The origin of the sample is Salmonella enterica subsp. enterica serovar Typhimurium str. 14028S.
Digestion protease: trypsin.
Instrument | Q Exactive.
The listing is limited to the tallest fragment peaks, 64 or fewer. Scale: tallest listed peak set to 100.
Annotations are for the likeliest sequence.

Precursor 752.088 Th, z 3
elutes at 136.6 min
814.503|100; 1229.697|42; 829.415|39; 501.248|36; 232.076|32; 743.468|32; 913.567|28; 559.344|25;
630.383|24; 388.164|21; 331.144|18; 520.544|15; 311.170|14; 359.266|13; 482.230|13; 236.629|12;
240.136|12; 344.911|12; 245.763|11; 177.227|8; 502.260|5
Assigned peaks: 359.266 -> y3, 559.344 -> y5, 630.383 -> y6, 743.468 -> y7, 814.503 -> y8, 913.567 -> y9, 1229.697 -> y12, 232.076 -> b2, 331.144 -> b3, 388.164 -> b4, 501.248 -> b5, 829.415 -> b8, 311.170 -> internal NPV
Match: AC[+57.0215]VGIITNPVNTTVAIAAEVLK [99%]
Elemental formula: C99H172N26O31S | Matched intensity: 83% | Backbone bonds with an ion: 12 of 21 | Precursor neutral mass: 2253.242 Da | Stretches of unproven order: A1-C2, I6-N8, P9-V10, N11-T13, A18-E19, V20-K22